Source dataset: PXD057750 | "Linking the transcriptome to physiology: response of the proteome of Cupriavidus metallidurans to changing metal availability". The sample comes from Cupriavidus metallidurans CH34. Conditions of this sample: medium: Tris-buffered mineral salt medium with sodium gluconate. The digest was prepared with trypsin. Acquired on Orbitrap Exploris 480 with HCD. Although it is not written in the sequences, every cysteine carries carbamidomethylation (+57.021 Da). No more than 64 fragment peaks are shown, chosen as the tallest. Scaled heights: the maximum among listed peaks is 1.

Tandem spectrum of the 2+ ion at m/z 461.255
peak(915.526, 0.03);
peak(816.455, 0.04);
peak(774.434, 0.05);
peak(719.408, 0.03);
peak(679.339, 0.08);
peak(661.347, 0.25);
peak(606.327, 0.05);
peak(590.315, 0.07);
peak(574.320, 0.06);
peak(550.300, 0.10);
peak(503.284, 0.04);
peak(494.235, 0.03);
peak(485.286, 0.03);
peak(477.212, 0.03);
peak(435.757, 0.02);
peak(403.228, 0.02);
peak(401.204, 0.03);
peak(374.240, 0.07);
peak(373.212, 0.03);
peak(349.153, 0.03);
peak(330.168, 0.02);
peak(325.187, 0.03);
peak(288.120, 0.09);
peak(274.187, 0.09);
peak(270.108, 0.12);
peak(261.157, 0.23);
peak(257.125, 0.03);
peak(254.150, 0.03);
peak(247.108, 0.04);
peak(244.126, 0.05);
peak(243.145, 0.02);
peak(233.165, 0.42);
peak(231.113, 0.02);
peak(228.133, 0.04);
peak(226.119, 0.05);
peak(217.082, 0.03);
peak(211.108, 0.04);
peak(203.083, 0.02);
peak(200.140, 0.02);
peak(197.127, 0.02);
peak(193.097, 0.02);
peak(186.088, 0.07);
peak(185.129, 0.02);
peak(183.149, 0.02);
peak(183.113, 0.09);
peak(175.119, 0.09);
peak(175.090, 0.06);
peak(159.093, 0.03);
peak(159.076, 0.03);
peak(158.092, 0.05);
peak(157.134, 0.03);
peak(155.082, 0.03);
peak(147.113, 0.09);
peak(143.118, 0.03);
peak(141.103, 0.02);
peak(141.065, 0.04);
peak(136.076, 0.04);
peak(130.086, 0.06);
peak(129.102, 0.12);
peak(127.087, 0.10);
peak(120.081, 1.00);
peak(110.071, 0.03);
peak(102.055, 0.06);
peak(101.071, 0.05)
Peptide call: FLASEINK
Conf.: 0.99
Modified residues: none; Molecular formula: C42H68N10O13; Theoretical neutral mass: 920.4967 Da; Matched intensity: 64%; Bonds covered: 7 of 7; Specificity: one end was not made by the enzyme
Peak labels: [(147.113, "y1"), (374.240, "y3"), (503.284, "y4"), (590.315, "y5"), (774.434, "y7"), (261.157, "b2"), (661.347, "b6"), (129.102, "y1-H2O"), (130.086, "y1-NH3"), (244.126, "y2-NH3"), (243.145, "b2-H2O"), (233.165, "a2"), (141.065, "int. AS-H2O"), (157.134, "int. LA-CO"), (159.076, "int. AS"), (185.129, "int. LA"), (200.140, "int. IN-CO"), (217.082, "int. SE"), (228.133, "int. IN"), (270.108, "int. ASE-H2O"), (288.120, "int. ASE"), (330.168, "int. SEI"), (401.204, "int. LASE"), (102.055, "imm E"), (120.081, "imm F")]